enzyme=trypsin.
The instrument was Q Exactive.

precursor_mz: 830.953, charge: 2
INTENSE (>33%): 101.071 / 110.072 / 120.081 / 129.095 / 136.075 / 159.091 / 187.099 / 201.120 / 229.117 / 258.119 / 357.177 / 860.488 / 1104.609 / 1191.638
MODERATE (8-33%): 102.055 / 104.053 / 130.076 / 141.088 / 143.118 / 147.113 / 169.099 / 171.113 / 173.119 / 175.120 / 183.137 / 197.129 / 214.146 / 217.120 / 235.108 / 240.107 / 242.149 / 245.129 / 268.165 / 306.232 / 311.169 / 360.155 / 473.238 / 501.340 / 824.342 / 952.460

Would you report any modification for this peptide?
Negative.

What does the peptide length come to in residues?
It has 14 residues.

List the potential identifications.
VEQLSPFPFDLLQK - 0.99

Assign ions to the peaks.
101.071 -> imm. Q; 102.055 -> imm. E; 120.081 -> imm. F; 147.113 -> y_1; 229.117 -> b_2; 242.149 -> int QL; 245.129 -> int PF; 357.177 -> b_3; 360.155 -> int PFD; 473.238 -> int PFDL; 501.340 -> y_4; 860.488 -> y_7; 1104.609 -> y_9; 1191.638 -> y_10

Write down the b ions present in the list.
b2 and b3.

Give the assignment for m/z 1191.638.
The m/z 1191.638 peak is y_10, meaning the last 10 residues (SPFPFDLLQK), charge 1+.

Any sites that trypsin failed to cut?
There are none.